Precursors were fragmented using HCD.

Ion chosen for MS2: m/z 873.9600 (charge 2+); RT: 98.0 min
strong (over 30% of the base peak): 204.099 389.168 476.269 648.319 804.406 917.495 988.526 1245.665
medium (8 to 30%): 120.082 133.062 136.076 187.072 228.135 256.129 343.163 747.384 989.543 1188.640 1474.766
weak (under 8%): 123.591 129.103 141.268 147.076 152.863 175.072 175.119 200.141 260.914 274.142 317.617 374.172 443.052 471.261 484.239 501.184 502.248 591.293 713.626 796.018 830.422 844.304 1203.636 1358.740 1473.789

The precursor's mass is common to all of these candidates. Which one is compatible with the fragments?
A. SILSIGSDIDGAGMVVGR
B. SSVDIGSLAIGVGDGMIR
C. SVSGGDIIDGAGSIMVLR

SSVDIGSLAIGVGDGMIR, option B. b and y ions matched in the spectrum: 1 for A, 17 for B and 3 for C.

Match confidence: almost certain
Peaks accounted for: [(147.076, "a2"), (175.072, "b2"), (175.119, "y1"), (256.129, "b3-H2O"), (274.142, "b3"), (389.168, "b4"), (476.269, "y4"), (484.239, "b5-H2O"), (502.248, "b5"), (591.293, "y5"), (648.319, "y6"), (747.384, "y7"), (804.406, "y8"), (830.422, "b9"), (917.495, "y9"), (988.526, "y10"), (1188.640, "y12"), (1245.665, "y13"), (1358.740, "y14"), (1473.789, "y15")]